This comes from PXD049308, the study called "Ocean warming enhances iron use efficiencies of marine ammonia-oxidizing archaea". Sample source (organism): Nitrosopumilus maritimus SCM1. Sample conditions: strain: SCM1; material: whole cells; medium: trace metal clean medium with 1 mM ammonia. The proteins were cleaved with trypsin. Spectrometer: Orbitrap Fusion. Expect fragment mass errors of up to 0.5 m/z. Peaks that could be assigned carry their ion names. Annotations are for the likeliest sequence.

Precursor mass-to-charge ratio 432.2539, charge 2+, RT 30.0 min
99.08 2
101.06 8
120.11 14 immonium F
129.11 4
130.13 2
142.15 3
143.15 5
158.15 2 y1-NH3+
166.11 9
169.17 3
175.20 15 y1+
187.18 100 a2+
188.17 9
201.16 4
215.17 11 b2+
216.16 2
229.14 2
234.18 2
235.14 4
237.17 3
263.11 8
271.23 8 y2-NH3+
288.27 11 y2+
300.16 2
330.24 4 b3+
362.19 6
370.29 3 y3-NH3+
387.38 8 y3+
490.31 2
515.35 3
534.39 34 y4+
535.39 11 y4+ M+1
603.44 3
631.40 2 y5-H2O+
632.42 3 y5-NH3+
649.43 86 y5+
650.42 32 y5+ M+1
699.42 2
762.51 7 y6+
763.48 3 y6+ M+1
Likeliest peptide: TLDFVLR (high)
Precursor error: +2.3 ppm
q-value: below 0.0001
Neutral mass: 862.493 Da